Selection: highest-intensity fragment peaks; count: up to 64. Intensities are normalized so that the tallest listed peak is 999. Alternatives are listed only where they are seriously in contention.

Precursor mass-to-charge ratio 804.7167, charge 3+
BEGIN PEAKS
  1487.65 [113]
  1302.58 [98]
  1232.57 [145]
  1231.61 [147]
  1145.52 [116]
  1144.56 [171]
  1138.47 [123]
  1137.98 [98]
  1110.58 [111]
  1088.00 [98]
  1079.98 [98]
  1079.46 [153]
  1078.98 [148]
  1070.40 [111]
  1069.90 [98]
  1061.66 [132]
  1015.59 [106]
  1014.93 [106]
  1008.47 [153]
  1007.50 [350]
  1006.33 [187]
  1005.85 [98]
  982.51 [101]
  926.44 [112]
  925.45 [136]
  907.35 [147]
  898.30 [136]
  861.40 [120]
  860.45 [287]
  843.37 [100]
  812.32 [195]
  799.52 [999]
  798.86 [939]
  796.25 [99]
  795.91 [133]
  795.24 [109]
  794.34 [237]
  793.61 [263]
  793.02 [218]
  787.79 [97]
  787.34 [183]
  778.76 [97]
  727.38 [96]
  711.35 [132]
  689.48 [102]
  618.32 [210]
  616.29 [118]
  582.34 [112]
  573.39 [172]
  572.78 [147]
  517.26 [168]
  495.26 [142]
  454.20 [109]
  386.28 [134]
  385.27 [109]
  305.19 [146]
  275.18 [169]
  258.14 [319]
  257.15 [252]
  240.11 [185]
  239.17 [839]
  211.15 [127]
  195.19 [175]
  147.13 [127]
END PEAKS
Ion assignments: 798.86 p-H2O+++ | 239.17 b2 | 1007.50 y8 | 258.14 y2-NH3 | 860.45 y7 | 257.15 y2-H2O | 794.34 b7-H2O | 618.32 y5 | 812.32 b7 | 1144.56 y9 | 275.18 y2 | 517.26 y4 | 1008.47 y8 iso1 | 1231.61 y10 | 572.78 y9++ | 495.26 b4 | 925.45 b8 | 711.35 b6 | 147.13 y1 | 211.15 a2 | 1138.47 y20++ | 861.40 y7 iso1 | 616.29 y10++ | 1145.52 y9 iso1 | 1487.65 y13 | 582.34 b5 or b11-H2O++ | 1110.58 b10 | 795.24 b7-H2O iso1 | 385.27 y3-H2O | 982.51 b9 | 843.37 y7-NH3 | 1088.00 y19++ | 1302.58 y11
Call: HTQQSETLGQASHFNQTNQQK, firm, 99%
Modifications: none
Formula: C99H154N34O37
Bond coverage: 16 of 20
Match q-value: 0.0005

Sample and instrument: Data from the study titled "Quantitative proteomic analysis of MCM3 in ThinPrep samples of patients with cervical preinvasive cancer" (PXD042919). The sample under study is from Homo sapiens. Sample details: material: cervical cytology cells (ThinPrep liquid-based sample); method: Orbitrap Fusion Lumos, DDA. Enzymatic digestion was performed using trypsin. Fragments were measured at unit resolution, so match them within 0.5 m/z.